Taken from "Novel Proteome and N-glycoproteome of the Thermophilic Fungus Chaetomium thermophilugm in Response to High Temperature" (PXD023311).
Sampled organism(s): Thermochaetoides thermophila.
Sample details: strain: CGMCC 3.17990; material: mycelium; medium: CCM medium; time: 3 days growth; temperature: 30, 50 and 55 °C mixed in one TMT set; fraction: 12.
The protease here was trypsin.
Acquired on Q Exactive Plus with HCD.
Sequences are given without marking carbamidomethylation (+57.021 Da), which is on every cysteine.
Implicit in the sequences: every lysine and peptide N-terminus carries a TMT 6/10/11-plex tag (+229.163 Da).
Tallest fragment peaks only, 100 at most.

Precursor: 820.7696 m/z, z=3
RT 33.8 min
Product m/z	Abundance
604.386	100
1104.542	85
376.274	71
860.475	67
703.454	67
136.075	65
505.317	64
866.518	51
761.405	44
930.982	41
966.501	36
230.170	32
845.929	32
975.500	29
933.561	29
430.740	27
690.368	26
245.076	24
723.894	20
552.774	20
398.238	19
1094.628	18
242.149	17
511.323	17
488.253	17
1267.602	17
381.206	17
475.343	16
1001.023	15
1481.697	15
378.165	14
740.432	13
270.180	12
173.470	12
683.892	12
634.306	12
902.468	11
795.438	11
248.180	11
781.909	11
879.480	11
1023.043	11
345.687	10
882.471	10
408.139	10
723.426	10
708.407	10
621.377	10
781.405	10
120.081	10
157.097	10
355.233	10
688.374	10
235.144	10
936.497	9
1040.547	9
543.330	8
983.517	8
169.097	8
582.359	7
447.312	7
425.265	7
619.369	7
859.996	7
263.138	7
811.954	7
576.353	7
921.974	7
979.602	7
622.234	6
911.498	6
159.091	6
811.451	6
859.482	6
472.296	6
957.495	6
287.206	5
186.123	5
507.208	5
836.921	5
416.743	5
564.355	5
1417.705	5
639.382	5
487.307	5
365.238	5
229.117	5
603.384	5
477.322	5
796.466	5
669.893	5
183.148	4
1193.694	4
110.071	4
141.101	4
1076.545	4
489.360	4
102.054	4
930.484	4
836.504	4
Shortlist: {"LEAM[+15.9949]AVDEYVDLYVVEK": "99%"}
Formula: C106[13C]8H180N20[15N]2O35S
Calculated mass: 2459.2911 Da
Mass error: -1.7 ppm
Matched intensity: 55%
Bond coverage: 15 of 16
Measured neutral mass: 2459.287 Da
Residues the ladder does not order: L1-E2
Labelled peaks: {"y(3)+": 604.39, "b(8)+": 1104.54, "y(1)+": 376.27, "b(6)+": 860.48, "y(4)+": 703.45, "imm Y": 136.08, "y(2)+": 505.32, "y(5)+": 866.52, "b(5)+": 761.41, "cleaved tag": 230.17, "b(7)+": 975.50, "b(4)+": 690.37, "int. DE": 245.08, "y(7)+": 1094.63, "b(9)+": 1267.60, "b(11)+": 1481.70, "int. YVD": 378.17, "int. DEY": 408.14, "int. YV-CO": 235.14, "b(8)-CH4SO+": 1040.55, "b(3)+": 543.33, "int. YV": 263.14, "y(6)+": 979.60, "b(7)-CH4SO+": 911.50, "b(2)+": 472.30, "b(7)-H2O+": 957.50, "int. VDEY": 507.21, "b(11)-CH4SO+": 1417.71, "y(2)-H2O+": 487.31, "int. DL": 229.12, "y(8)+": 1193.69, "a(8)+": 1076.55, "imm E": 102.05}